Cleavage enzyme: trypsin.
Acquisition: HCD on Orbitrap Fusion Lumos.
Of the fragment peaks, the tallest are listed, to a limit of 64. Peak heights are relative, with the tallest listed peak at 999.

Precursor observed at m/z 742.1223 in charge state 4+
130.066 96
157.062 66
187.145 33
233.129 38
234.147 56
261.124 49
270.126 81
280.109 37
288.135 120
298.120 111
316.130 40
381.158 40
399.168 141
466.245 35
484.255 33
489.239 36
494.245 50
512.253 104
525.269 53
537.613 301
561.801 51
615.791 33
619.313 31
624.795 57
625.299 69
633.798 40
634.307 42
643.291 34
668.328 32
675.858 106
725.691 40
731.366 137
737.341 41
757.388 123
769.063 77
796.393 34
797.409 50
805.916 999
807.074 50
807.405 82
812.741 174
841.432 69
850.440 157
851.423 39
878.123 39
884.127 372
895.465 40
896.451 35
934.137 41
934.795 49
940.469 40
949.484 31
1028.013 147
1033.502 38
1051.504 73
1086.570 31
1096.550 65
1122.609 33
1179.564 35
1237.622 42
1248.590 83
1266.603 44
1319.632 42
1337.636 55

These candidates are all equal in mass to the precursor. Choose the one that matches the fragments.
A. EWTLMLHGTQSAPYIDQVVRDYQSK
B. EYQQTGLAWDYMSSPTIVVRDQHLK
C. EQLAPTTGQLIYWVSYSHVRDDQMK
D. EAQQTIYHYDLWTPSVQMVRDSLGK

Option A: EWTLMLHGTQSAPYIDQVVRDYQSK. Series b and y, matched ions: 22 for A, 1 for B, 2 for C and 1 for D.

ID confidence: 99%
Peak identities: 805.916 y13²⁺; 884.127 y23³⁺; 537.613 y13³⁺; 812.741 y21³⁺; 850.440 y22³⁺; 1028.013 y18²⁺; 399.168 b3-H2O; 731.366 y19³⁺; 757.388 y12²⁺; 288.135 a2; 298.120 b2-H2O; 675.858 y11²⁺; 512.253 b4-H2O; 769.063 y20³⁺; 1051.504 b9-H2O; 841.432 y14²⁺; 1096.550 y19²⁺; 234.147 y2; 1337.636 b12-H2O; 525.269 y4; 561.801 y9²⁺; 797.409 y13-NH3²⁺; 261.124 internal-PY; 1266.603 b11-H2O; 1237.622 y10; 633.798 b11-H2O²⁺; 316.130 b2; 895.465 y7; 940.469 b24³⁺; 233.129 internal-PY-CO; 489.239 internal-PYID; 1179.564 b10-H2O; 796.393 y6; 643.291 b5-H2O; 1122.609 y9; 619.313 y10²⁺